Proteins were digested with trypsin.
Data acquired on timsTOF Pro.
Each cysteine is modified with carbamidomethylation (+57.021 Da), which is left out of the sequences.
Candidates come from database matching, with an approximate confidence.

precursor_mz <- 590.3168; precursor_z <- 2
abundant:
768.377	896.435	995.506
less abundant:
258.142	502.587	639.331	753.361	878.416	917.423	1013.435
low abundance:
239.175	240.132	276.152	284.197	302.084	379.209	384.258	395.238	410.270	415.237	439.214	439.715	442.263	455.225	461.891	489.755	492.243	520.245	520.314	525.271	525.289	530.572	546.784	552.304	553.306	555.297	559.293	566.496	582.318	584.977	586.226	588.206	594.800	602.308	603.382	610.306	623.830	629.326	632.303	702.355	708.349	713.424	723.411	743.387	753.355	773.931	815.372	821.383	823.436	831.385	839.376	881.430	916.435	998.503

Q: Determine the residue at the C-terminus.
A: It is lysine (K).

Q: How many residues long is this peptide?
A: Residues: 10.

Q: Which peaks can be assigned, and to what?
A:
- 276.152: y2
- 439.214: y3
- 552.304: y4
- 639.331: y5
- 768.377: y6
- 896.435: y7
- 995.506: y8
- 284.197: b3
- 258.142: y2-H2O
- 878.416: y7-H2O
- 439.715: y7-H2O++
- 723.411: b7-H2O

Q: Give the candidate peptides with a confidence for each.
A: ALVQESIYEK
Match probability: 99%

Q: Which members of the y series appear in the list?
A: y2, y3, y4, y5, y6, y7 and y8.

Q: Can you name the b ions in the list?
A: b3.